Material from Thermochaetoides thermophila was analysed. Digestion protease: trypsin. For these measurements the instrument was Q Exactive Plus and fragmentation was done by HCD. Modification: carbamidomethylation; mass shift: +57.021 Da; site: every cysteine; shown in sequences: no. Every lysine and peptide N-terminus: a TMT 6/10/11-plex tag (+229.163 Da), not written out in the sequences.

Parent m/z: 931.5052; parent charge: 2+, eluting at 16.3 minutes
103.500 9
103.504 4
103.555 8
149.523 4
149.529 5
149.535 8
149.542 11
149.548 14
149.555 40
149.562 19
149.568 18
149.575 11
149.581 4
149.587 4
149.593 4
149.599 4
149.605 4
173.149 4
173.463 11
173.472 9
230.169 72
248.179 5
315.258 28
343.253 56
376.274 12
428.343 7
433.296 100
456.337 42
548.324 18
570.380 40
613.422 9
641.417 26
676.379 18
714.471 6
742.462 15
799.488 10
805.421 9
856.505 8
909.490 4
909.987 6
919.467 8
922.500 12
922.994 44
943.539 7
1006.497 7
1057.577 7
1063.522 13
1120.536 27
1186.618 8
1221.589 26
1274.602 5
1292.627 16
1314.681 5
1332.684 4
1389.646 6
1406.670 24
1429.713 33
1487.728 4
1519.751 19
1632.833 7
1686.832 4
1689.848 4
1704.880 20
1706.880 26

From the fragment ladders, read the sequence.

Converting the precursor at m/z 931.5052 (2+) to neutral mass gives 1860.996 Da.

y ladder, read from the C-terminal end, beginning with water plus a proton (19.018):
y1 376.274: +357.256 = K(+229.16)
y2 433.296: +57.022 = G
y3 548.324: +115.028 = D
y4 676.379: +128.055 = Q
y5 805.421: +129.042 = E
y6 919.467: +114.046 = N
y7 1006.497: +87.030 = S
y8 1063.522: +57.025 = G
y9 1120.536: +57.014 = G
y10 1221.589: +101.053 = T
y11 1292.627: +71.038 = A
y12 1406.670: +114.043 = N
y13 1519.751: +113.081 = L/I
Final y -> MH+: 342.25 = L/I with the terminal +229.16

The b ladder begins at 1.007 (a proton) and is read from the N-terminus:
b1 343.253: +342.246 = L/I with the terminal +229.16
b2 456.337: +113.084 = L/I
b3 570.380: +114.043 = N
b4 641.417: +71.037 = A
b5 742.462: +101.045 = T
b6 799.488: +57.026 = G
b7 856.505: +57.017 = G
b8 943.539: +87.034 = S
b9 1057.577: +114.038 = N
b10 1186.618: +129.041 = E
b11 1314.681: +128.063 = Q
b12 1429.713: +115.032 = D
Interval from the last b ion to the full peptide (MH+ less H2O): 414.28 = tentatively G + K(+229.16), order unknown

The matching sequence is LINATGGSNEQDGK, which has a calculated mass of 1860.995 Da. The mass differences alone cannot distinguish L from I.

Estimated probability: 99%
Annotated peaks:
  230.17 tag ion
  315.26 a1
  343.25 b1
  376.27 y1
  428.34 a2
  433.30 y2
  456.34 b2
  548.32 y3
  570.38 b3
  613.42 a4
  641.42 b4
  676.38 y4
  714.47 a5
  742.46 b5
  799.49 b6
  805.42 y5
  856.51 b7
  919.47 y6
  922.50 precursor-H2O^2
  922.99 precursor-NH3^2
  943.54 b8
  1006.50 y7
  1057.58 b9
  1063.52 y8
  1120.54 y9
  1186.62 b10
  1221.59 y10
  1274.60 y11-H2O
  1292.63 y11
  1314.68 b11
  1389.65 y12-NH3
  1406.67 y12
  1429.71 b12
  1519.75 y13